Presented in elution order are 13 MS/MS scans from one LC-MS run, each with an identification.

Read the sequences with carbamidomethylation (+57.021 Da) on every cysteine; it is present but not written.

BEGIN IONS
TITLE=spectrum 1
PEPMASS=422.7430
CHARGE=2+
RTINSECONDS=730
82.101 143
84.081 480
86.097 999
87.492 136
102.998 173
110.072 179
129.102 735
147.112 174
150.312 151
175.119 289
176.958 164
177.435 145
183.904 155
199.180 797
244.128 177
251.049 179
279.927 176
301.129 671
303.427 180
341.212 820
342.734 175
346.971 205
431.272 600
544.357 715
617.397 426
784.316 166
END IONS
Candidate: YHLGAKR
Match confidence: almost certain
Alternative assignments: nothing close
Marked peaks:
mz,ion
86.097,imm L/I
341.212,y6^2
544.357,y5
301.129,b2
431.272,y4
84.081,imm K-NH3
175.119,y1
110.072,imm H

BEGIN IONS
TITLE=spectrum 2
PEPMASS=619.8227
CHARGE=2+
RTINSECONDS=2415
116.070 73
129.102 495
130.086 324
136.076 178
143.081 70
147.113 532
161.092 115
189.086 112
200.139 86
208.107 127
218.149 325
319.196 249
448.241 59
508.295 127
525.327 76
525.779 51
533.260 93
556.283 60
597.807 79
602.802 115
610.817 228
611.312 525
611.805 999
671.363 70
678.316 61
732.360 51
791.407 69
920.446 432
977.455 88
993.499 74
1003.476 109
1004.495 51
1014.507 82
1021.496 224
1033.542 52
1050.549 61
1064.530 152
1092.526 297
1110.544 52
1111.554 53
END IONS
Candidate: STGFRELETAK
Match confidence: almost certain
Alternative assignments: nothing close
Marked peaks:
mz,ion
147.113,y1
611.312,parent-NH3^2
129.102,y1-H2O
920.446,b8
218.149,y2
130.086,y1-NH3
1092.526,b10
319.196,y3
610.817,parent-H2O^2
1021.496,b9
1064.530,a10
161.092,a2
189.086,b2
1003.476,b9-H2O
200.139,y2-H2O
993.499,a9
791.407,b7
1050.549,y9
678.316,b6
448.241,y4
1033.542,y9-NH3
525.779,y9^2

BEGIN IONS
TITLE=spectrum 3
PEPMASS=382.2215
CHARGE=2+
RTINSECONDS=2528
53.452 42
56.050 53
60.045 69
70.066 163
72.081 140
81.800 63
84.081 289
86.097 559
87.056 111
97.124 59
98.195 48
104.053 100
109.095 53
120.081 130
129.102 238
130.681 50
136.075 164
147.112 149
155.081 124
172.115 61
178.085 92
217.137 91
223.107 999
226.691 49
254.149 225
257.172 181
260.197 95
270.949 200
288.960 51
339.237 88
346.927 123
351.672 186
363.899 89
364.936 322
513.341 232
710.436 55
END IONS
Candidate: SYPGVIK
Match confidence: highly likely
Alternative assignments: nothing close
Marked peaks:
mz,ion
223.107,a2
86.097,imm L/I
84.081,imm K-NH3
129.102,y1-H2O
513.341,y5
254.149,internal-PGV
257.172,y5^2
136.075,imm Y
70.066,imm P
147.112,y1
72.081,imm V
155.081,internal-PG
260.197,y2
60.045,a1

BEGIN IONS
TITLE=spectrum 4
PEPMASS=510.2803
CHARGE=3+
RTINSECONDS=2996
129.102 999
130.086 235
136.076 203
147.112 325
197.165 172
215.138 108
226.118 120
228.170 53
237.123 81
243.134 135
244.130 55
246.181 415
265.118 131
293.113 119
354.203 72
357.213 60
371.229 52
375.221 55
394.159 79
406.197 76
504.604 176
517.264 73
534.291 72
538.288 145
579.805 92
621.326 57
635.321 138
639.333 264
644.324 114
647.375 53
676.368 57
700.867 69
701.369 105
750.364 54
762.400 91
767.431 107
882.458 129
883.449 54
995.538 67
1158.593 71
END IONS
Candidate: KIEYLDKTYEVK
Match confidence: almost certain
Alternative assignments: nothing close
Marked peaks:
mz,ion
129.102,y1-H2O
246.181,y2
147.112,y1
639.333,y5
130.086,y1-NH3
136.076,imm Y
504.604,parent-NH3^3
538.288,y4
635.321,y10-H2O^2
243.134,internal-IE
265.118,internal-TY
882.458,y7
293.113,internal-EY
644.324,y10^2
215.138,internal-IE-CO
767.431,y6
701.369,y11^2 M+1
579.805,y9^2
762.400,b6
237.123,internal-TY-CO
394.159,internal-TYE
406.197,internal-IEY
517.264,b4-NH3
534.291,b4
354.203,b3-NH3
1158.593,y9
700.867,y11^2
995.538,y8
357.213,y3-H2O
621.326,y5-H2O
244.130,internal-DK
375.221,y3
647.375,b5
228.170,y2-H2O
371.229,b3

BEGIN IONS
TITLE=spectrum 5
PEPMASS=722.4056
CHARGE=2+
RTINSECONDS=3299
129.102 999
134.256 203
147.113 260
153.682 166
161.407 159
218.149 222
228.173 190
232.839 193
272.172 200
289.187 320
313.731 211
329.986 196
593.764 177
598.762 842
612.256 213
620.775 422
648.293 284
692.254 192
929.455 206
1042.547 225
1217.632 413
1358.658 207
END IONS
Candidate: KVGEEASEVIIAAK
Match confidence: highly likely
Alternative assignments: nothing close
Marked peaks:
mz,ion
129.102,y1-H2O
289.187,y3
147.113,y1
1042.547,b10
218.149,y2
929.455,b9
228.173,b2

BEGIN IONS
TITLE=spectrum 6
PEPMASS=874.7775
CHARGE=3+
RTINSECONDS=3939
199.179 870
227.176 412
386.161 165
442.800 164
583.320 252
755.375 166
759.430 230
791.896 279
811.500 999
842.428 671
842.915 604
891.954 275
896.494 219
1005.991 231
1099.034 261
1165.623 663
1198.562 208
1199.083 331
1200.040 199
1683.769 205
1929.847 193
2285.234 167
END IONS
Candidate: IIAEGQNNVTTSNDPTAHAEVTAIR
Match confidence: highly likely
Alternative assignments: nothing close
Marked peaks:
mz,ion
199.179,a2
842.428,y16^2
1165.623,y11
227.176,b2
791.896,y15^2
891.954,y17^2
583.320,y11^2
1005.991,y19^2
759.430,y7
896.494,y8
1198.562,y23^2

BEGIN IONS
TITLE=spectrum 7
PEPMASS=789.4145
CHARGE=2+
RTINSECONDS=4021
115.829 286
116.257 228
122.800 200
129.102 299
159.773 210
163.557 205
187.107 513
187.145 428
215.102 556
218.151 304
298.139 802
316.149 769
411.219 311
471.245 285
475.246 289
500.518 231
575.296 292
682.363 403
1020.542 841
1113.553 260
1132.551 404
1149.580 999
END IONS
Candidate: DVTIEGNFKVQEAK
Match confidence: highly likely
Alternative assignments: nothing close
Marked peaks:
mz,ion
1149.580,y10
1020.542,y9
298.139,b3-H2O
316.149,b3
215.102,b2
187.107,a2
1132.551,y10-NH3
682.363,y12^2
411.219,b4-H2O
218.151,y2
129.102,y1-H2O
575.296,y10^2
475.246,y4

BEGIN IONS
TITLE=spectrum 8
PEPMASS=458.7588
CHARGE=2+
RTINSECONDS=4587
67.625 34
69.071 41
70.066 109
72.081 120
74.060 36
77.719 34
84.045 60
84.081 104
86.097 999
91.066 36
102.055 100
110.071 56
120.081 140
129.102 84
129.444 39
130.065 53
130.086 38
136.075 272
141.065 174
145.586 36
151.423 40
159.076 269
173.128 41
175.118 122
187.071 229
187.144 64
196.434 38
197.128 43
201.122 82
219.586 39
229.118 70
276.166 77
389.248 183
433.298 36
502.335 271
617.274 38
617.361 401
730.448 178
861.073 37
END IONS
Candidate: GEIDLLTR
Match confidence: almost certain
Alternative assignments: nothing close
Marked peaks:
mz,ion
86.097,imm L/I
617.361,y5
502.335,y4
159.076,a2
187.071,b2
389.248,y3
730.448,y6
175.118,y1
102.055,imm E
201.122,internal-ID-CO
276.166,y2
229.118,internal-ID
84.045,imm E-H2O
74.060,imm T

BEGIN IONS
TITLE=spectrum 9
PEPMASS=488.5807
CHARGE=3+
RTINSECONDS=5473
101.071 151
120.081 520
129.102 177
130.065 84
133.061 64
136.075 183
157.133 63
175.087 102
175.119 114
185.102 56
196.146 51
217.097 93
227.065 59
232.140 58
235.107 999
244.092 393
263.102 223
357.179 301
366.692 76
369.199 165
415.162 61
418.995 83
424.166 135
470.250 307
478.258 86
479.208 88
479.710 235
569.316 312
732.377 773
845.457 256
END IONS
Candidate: DFIDQIYVTHGR
Match confidence: almost certain
Alternative assignments: nothing close
Marked peaks:
mz,ion
235.107,a2
732.377,y6
120.081,imm F
244.092,internal-DQ
569.316,y5
470.250,y4
845.457,y7
263.102,b2
136.075,imm Y
369.199,y3
101.071,imm Q
175.119,y1
478.258,y8-H2O^2
366.692,y6^2
232.140,y2
185.102,y3^2

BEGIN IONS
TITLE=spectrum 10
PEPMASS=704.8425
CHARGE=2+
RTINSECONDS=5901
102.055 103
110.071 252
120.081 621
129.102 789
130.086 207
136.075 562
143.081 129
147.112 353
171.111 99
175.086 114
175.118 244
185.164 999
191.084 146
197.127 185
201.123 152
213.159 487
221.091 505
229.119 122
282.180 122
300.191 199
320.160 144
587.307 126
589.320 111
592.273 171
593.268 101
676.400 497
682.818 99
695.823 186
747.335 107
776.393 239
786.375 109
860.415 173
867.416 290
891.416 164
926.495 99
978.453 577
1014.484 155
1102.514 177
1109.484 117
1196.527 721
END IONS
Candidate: IVSMSDAINEAMK
Match confidence: almost certain
Alternative assignments: nothing close
Marked peaks:
mz,ion
185.164,a2
129.102,y1-H2O
1196.527,y11
978.453,y9
213.159,b2
147.112,y1
776.393,y7
130.086,y1-NH3
300.191,b3
592.273,y5
891.416,y8
282.180,b3-H2O
1109.484,y10
102.055,imm E

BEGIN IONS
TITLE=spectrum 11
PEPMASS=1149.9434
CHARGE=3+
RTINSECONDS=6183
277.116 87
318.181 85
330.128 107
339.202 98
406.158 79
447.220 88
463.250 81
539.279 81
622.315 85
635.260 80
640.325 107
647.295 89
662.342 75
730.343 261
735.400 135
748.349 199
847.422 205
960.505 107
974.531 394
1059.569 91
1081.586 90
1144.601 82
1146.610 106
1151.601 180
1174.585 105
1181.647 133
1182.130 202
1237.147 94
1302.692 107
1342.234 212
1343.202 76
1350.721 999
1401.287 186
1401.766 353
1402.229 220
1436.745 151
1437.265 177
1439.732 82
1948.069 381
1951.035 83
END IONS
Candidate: LGFEEATPIQAETIPLGLQHKDVIGQAQTGTGK
Match confidence: highly likely
Alternative assignments: nothing close
Marked peaks:
mz,ion
1350.721,y26^2
974.531,y19^2
1948.069,y19
730.343,b7-H2O
1342.234,y26-NH3^2
847.422,y9
748.349,b7
1401.287,y27^2
1436.745,y28^2
1181.647,y23^2
640.325,internal-PIQAET
330.128,internal-EEA
1302.692,y13
960.505,y10
1174.585,y12
339.202,internal-PIQ
1237.147,y24-NH3^2
1059.569,y11
1081.586,y21^2
647.295,b6
447.220,b4
277.116,internal-FE
318.181,b3
1439.732,y14
539.279,internal-PIQAE
463.250,y5
406.158,internal-FEE
662.342,y7

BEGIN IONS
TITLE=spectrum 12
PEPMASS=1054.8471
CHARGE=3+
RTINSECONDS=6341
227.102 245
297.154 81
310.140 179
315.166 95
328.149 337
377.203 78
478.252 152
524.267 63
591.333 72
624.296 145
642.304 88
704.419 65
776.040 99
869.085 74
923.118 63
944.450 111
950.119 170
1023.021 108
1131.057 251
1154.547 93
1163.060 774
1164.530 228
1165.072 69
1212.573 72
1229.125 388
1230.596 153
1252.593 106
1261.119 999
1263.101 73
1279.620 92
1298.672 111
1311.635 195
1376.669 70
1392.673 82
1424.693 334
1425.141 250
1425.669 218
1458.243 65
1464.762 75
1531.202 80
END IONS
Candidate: ISNPETPVPATSQM[Oxidation]NDRDFVNELLTTEK
Match confidence: highly likely
Alternative assignments: nothing close
Marked peaks:
mz,ion
1261.119,y22^2
1163.060,y20^2
328.149,internal-PET
1424.693,y25^2
1131.057,y20-CH4SO^2
227.102,internal-PE
1311.635,y23^2
310.140,internal-PET-H2O
478.252,y4
624.296,b6-H2O
1252.593,y22-NH3^2
315.166,b3
1154.547,y20-NH3^2
642.304,b6
297.154,b3-H2O
377.203,y3
1464.762,y12
591.333,y5
1212.573,y21^2
704.419,y6
524.267,internal-PETPV

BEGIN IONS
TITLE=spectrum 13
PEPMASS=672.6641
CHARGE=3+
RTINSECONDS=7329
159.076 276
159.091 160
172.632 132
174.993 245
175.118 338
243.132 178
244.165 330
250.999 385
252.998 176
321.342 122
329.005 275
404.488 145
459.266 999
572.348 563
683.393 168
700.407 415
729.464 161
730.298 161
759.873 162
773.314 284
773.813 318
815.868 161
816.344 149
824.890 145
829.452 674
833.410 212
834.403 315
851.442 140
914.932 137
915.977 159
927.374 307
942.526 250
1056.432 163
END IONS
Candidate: TM[Oxidation]SFTLDDFLEQLGQVR
Match confidence: highly likely
Alternative assignments: nothing close
Marked peaks:
mz,ion
459.266,y4
829.452,y7
572.348,y5
700.407,y6
175.118,y1
927.374,b8
942.526,y8
243.132,internal-LE
1056.432,b9-H2O

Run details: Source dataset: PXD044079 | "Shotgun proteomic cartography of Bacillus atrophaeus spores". The sample is from Bacillus atrophaeus ATCC 9372. Shotgun proteomics was used to catalogue the proteome of Bacillus atrophaeus spores, a biological indicator used to test decontamination procedures. Four spore protein samples were analysed. Digestion of the proteins employed trypsin. Instrument = Q Exactive HF.